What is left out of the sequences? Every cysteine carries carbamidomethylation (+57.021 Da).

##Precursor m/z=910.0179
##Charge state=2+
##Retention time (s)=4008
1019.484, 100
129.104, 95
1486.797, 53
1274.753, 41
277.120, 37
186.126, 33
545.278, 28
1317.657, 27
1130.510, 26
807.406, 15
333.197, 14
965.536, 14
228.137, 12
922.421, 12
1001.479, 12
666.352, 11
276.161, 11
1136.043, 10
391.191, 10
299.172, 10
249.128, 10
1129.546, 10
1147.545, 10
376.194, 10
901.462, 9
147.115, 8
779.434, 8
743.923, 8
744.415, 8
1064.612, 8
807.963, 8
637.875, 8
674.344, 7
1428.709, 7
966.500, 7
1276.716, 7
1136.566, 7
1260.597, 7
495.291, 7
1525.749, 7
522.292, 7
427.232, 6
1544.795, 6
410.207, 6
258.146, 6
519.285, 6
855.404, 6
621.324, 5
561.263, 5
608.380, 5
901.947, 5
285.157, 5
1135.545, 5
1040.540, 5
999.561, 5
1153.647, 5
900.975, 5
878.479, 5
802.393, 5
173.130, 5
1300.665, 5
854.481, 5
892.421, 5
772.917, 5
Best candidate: FGKPDPIVSVIFKDEK
ID confidence: 0.99
Molecular formula: C86H135N19O24; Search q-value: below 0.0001; Organism: Homo sapiens; Order not shown by the fragments: F1-G2, P4-D5, P6-I7, S9-V10
Ion assignments: 147.115 [y1 +K] | 276.161 [y2 +E] | 391.191 [y3 +D] | 519.285 [y4 +K] | 666.352 [y5 +F] | 779.434 [y6 +I] | 965.536 [y8 +SV] | 1064.612 [y9 +V] | 1274.753 [y11 +PI] | 637.875 [y11++] | 1486.797 [y13 +PD] | 743.923 [y13++] | 807.963 [y14++ +K] | 333.197 [b3 +FGK] | 545.278 [b5 +PD] | 854.481 [b8 +PIV] | 1153.647 [b11 +SVI] | 129.104 [y1-H2O] | 258.146 [y2-H2O]

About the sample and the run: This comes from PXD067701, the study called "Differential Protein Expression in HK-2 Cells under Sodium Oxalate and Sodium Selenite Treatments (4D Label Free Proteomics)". Species sampled: Homo sapiens. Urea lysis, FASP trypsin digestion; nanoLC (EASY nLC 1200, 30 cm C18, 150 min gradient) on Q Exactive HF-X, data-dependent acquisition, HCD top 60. Conditions of this sample: strain: HK-2; material: cells. For digestion, trypsin was used. Fragmentation was done with HCD.